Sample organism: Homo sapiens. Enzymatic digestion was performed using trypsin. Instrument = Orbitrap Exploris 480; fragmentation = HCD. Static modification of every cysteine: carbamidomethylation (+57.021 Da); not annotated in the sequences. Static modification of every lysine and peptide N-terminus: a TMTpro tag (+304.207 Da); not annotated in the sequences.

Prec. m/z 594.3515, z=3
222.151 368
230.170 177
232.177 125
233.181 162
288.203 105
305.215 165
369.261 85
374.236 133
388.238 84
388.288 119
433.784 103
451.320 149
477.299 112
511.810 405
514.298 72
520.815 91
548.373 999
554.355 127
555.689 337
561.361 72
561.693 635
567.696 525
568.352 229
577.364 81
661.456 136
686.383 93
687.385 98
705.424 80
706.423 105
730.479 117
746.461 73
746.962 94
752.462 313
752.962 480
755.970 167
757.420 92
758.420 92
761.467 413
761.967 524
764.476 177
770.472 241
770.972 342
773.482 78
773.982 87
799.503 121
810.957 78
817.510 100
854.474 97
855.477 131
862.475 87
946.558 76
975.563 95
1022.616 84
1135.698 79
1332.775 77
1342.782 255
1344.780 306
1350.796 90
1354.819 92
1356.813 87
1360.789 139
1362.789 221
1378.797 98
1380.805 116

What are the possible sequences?
KESS(ph)LPK
Confidence in the match: good, 95%

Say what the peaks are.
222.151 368 ?
230.170 177 ?
232.177 125 ?
233.181 162 ?
288.203 105 ?
305.215 165 intact tag
369.261 85 b1^2
374.236 133 ?
388.238 84 ?
388.288 119 ?
433.784 103 b2^2
451.320 149 y1
477.299 112 b3^2
511.810 405 b4-98^2
514.298 72 ?
520.815 91 ?
548.373 999 y2
554.355 127 ?
555.689 337 ?
561.361 72 ?
561.693 635 precursor-98^3
567.696 525 ?
568.352 229 b5-98^2
577.364 81 ?
661.456 136 y3
686.383 93 ?
687.385 98 ?
705.424 80 ?
706.423 105 ?
730.479 117 y4-98
746.461 73 ?
746.962 94 ?
752.462 313 ?
752.962 480 ?
755.970 167 ?
757.420 92 ?
758.420 92 ?
761.467 413 ?
761.967 524 ?
764.476 177 ?
770.472 241 ?
770.972 342 ?
773.482 78 ?
773.982 87 ?
799.503 121 ?
810.957 78 ?
817.510 100 y5-98
854.474 97 ?
855.477 131 ?
862.475 87 ?
946.558 76 y6-98
975.563 95 ?
1022.616 84 b4-98
1135.698 79 b5-98
1332.775 77 ?
1342.782 255 ?
1344.780 306 ?
1350.796 90 ?
1354.819 92 ?
1356.813 87 ?
1360.789 139 ?
1362.789 221 ?
1378.797 98 ?
1380.805 116 ?

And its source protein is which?
Apoptotic chromatin condensation inducer in the nucleus (ACIN1, Q9UKV3), residues 812 to 818.

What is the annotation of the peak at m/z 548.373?
m/z 548.373 corresponds to y2, i.e. the last 2 residues (PK), charge 1+.